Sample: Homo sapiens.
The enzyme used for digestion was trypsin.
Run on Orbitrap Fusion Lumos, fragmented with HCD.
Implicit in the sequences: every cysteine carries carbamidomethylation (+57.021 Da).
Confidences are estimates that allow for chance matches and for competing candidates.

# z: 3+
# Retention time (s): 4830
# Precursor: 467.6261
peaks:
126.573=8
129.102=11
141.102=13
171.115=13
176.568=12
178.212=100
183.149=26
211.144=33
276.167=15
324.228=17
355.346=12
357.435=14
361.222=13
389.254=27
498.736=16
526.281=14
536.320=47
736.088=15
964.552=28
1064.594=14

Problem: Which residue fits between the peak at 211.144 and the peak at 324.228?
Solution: Observed 113.084, residue mass 113.084, matched to leucine or isoleucine (L/I).

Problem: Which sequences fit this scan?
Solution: LPLLSVK[GG]FLTR (prob. 99%)

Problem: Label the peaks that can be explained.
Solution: 183.15 a2, 211.14 b2, 276.17 y2, 324.23 b3, 389.25 y3, 536.32 y4, 964.55 y7

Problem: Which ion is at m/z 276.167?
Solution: m/z 276.167: y2, the last 2 residues (TR), charge 1+.

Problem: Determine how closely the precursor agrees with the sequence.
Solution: Since the calculated m/z is 467.6256, the error works out to +1.0 ppm.

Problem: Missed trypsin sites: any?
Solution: No site was missed.